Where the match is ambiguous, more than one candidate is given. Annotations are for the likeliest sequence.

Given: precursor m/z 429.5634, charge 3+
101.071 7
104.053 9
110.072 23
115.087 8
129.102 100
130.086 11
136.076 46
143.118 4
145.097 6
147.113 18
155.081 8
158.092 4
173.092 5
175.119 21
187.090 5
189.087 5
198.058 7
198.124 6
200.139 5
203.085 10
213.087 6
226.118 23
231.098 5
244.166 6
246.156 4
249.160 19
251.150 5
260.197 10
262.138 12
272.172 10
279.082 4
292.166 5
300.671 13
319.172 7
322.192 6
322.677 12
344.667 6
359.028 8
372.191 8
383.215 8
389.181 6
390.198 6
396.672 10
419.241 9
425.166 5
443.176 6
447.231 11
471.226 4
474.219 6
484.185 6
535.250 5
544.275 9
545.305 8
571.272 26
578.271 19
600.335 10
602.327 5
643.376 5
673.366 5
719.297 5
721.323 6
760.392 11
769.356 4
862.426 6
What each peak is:
147.11: y1
262.14: y2
189.09: y3++
474.22: y4
571.27: y5
862.43: y7
544.28: y9++
200.14: b2
129.10: y1-H2O
130.09: y1-NH3
389.18: internal PQY
425.17: internal PPDD
101.07: immonium Q
136.08: immonium Y
Putative IDs: {"AKPQYKPPDDK": "very high, 99%"}
Elemental formula: C58H91N15O18
Theoretical neutral mass: 1285.6667 Da
Precursor mass error: +1.3 ppm
Share of listed intensity explained: 39%
Backbone bonds with an ion: 7 of 10
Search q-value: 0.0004
Source protein: Microtubule-associated protein 6 (Map6, Q7TSJ2)
Position in protein: 448-458
Taxon: Mus musculus
Order not fixed by the main ion series: A1-K2, P3-Q4, Y5-K6

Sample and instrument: Taxonomy: Mus musculus. Experimental condition: genotype: wild type. The proteins had been digested by trypsin. Instrument = Q Exactive Plus; fragmentation = HCD.